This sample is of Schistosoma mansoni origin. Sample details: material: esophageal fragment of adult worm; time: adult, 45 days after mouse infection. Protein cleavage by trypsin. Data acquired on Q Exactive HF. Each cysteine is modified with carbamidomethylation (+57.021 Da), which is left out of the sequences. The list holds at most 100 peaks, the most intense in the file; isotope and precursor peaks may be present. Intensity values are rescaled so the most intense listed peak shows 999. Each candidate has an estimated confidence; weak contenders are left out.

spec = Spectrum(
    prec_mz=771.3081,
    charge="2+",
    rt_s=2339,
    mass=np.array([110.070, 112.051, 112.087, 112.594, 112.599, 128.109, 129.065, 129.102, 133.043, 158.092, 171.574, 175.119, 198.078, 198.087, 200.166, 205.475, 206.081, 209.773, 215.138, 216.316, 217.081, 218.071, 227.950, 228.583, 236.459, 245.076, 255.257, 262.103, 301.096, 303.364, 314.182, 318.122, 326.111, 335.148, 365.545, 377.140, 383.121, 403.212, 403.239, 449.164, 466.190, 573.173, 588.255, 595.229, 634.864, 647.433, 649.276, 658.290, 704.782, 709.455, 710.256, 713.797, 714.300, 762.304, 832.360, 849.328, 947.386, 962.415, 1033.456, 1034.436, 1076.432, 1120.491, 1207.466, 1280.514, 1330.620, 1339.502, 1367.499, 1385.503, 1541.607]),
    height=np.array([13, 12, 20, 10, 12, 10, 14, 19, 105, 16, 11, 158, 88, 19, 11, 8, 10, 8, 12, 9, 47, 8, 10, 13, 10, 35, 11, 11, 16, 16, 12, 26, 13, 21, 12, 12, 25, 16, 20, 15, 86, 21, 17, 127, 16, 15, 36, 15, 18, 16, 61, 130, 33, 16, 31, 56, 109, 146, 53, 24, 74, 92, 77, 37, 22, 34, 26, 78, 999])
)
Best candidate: DECSALRDEMCR [0.99]
PTMs: only the fixed ones; Calculated mass: 1540.6068 Da; Mass error: -3.4 ppm; Matched intensity: 79%; Observed mass: 1540.602 Da
Fragment ions: immonium R-NH3 = 112.087 | immonium C(cam) = 133.043 | y_1-NH3 = 158.092 | y_1 = 175.119 | a_2 = 217.081 | b_2 = 245.076 | y_2-NH3 = 318.122 | y_2 = 335.148 | y_3-NH3 = 449.164 | y_3 = 466.190 | y_4 = 595.229 | y_10²⁺ = 649.276 | y_11-H2O²⁺ = 704.782 | y_5 = 710.256 | y_11²⁺ = 713.797 | y_11²⁺ isotope = 714.300 | parent-H2O²⁺ = 762.304 | b_7 = 832.360 | y_6-NH3 = 849.328 | b_8 = 947.386 | y_7-NH3 = 962.415 | y_8-NH3 = 1033.456 | b_9 = 1076.432 | y_9-NH3 = 1120.491 | b_10 = 1207.466 | y_10-NH3 = 1280.514 | a_11 = 1339.502 | b_11 = 1367.499 | parent = 1541.607